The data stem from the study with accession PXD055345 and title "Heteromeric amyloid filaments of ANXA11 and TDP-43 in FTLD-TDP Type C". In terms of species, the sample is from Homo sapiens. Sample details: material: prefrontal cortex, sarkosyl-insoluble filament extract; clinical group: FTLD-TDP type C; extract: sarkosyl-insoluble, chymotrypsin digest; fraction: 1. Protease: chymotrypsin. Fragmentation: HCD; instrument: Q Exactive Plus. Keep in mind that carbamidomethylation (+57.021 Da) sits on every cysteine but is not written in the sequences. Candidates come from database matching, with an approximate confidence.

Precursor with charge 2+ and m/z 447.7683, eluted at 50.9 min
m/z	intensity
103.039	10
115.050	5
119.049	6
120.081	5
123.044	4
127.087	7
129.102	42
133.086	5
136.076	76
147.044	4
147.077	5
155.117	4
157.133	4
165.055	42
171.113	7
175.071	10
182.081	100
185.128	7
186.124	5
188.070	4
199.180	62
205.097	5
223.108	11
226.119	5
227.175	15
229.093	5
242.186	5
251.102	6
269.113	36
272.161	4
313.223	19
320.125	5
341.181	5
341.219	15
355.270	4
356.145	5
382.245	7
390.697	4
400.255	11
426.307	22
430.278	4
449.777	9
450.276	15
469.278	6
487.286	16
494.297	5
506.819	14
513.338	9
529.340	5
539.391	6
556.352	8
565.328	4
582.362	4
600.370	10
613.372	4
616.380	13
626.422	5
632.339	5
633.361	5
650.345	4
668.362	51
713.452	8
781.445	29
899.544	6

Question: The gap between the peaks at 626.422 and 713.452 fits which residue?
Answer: A difference of 87.030 is observed; it matches serine (S), residue mass 87.032.

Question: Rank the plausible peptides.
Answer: {"ILKAISSY": "99%"}

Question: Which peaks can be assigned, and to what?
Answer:
ion	m/z
y1+	182.081
imm Y	136.076
a2+	199.180
y6+	668.362
y2+	269.113
y7+	781.445
b4+	426.307
internal LKA	313.223
b2+	227.175
internal KAIS	400.255
internal SS	175.071
b7+	713.452
internal AI	185.128
y2-H2O+	251.102
b5+	539.391
internal SS-CO	147.077
b6+	626.422
internal LK	242.186
y3+	356.145
b3+	355.270
y6-H2O+	650.345
internal AI-CO	157.133
internal AIS	272.161

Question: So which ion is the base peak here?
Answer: The peak at m/z 182.081 belongs to y1+, i.e. the last residue (Y), charge 1+.

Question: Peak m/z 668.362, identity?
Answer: At m/z 668.362: y6+, corresponding to the last 6 residues (KAISSY), charge 1+.